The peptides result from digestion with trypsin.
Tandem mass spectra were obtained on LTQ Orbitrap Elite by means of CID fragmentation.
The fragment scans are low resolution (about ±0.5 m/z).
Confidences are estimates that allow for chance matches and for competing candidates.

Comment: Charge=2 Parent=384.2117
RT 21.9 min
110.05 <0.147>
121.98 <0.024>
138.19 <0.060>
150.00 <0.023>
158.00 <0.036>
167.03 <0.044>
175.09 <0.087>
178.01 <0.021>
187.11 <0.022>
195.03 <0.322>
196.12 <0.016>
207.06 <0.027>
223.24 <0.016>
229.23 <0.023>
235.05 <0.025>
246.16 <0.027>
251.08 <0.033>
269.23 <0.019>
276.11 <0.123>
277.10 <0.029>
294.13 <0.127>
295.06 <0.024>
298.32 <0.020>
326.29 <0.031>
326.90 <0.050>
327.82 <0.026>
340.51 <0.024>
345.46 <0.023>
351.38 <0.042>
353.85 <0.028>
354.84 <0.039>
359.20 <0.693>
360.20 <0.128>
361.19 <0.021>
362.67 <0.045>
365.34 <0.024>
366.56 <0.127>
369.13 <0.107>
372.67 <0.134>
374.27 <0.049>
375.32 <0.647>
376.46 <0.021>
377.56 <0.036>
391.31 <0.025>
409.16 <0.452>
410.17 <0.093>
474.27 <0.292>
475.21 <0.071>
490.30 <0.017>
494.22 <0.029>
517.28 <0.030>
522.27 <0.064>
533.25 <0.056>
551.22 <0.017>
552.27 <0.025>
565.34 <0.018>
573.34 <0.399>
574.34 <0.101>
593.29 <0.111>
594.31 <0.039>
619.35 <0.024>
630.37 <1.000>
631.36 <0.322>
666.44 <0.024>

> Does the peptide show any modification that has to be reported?
No modification to report.

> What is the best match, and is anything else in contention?
HGVDIAR
ID confidence: secure, 99%
Close rivals: n/a

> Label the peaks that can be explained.
y_6 (630.37), y_3 (359.20), parent-H2O^2+ (375.32), b_4 (409.16), y_5 (573.34), y_6 M+1 (631.36), b_2 (195.03), y_4 (474.27), y_3 M+1 (360.20), b_3 (294.13), b_3-H2O (276.11), b_6 (593.29), y_5 M+1 (574.34), b_4 M+1 (410.17), y_1 (175.09), y_4 M+1 (475.21), b_5 (522.27), a_2 (167.03), b_6 M+1 (594.31), a_5 (494.22), y_2 (246.16)

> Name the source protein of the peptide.
Cobalt-precorrin 5A hydrolase (HNR31_002702, A0A7V9Z8I6), residues 10 to 16.